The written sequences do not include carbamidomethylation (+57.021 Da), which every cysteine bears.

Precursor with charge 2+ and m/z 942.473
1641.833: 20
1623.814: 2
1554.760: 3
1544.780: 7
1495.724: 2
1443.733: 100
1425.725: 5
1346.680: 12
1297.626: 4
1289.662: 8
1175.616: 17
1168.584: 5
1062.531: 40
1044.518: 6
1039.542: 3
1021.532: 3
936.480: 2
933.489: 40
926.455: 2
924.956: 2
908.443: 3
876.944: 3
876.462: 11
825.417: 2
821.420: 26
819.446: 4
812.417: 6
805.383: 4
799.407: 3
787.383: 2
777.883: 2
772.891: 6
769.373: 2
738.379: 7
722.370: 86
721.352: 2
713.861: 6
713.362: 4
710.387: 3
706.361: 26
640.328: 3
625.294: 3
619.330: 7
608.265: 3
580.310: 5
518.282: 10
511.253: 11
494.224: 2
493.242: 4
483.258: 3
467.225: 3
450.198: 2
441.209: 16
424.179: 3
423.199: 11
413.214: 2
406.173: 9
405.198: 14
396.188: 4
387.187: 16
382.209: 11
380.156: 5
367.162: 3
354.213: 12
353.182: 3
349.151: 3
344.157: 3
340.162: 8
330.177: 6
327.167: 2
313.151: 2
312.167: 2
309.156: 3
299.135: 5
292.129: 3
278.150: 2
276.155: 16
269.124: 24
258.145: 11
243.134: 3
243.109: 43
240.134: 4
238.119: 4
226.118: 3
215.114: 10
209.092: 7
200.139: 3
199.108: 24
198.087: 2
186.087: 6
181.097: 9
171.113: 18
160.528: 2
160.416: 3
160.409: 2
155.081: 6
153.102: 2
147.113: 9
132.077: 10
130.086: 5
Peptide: GGQPTPGNIEGGISTIEEK, probability 0.99
Modifications: none
Intensity explained: 82%
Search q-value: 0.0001
Precursor neutral mass: 1882.931 Da
Fragment annotation:
- y1, 147.113
- y2, 276.155
- y3, 405.198
- y4, 518.282
- y5, 619.330
- y6, 706.361
- y7, 819.446
- y8, 876.462
- y9, 933.489
- y10, 1062.531
- y11, 1175.616
- y12, 1289.662
- y13, 1346.680
- y14, 1443.733
- y14^2+, 722.370
- y15, 1544.780
- y15^2+, 772.891
- y16, 1641.833
- y16^2+, 821.420
- b3, 243.109
- b4, 340.162
- b5, 441.209
- y1-NH3, 130.086
- y2-H2O, 258.145
- y3-H2O, 387.187
- y10-H2O, 1044.518
- y14-H2O, 1425.725
- y14-H2O^2+, 713.362
- y14-NH3^2+, 713.861
- y16-H2O, 1623.814
- y16-H2O^2+, 812.417
- y17-NH3^2+, 876.944
- b5-H2O, 423.199
- b5-NH3, 424.179
- b9-NH3, 805.383
- a3, 215.114
- a4, 312.167
- a5, 413.214
- internal-PG, 155.081
- internal-GI, 171.113
- internal-PT-H2O, 181.097
- internal-GQ, 186.087
- internal-PT, 199.108
- internal-QP, 226.118
- internal-IE, 243.134
- internal-PGN, 269.124
- internal-QPT-H2O, 309.156
- internal-QPT, 327.167
- internal-PTPG, 353.182
- internal-PGNI, 382.209
- internal-PTPGN, 467.225
- internal-PGNIE, 511.253
- internal-PTPGNI, 580.310

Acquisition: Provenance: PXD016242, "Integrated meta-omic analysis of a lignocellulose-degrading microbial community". Peptides were generated by digestion with trypsin. The mass spectrometer used was Q Exactive, with HCD as the fragmentation method.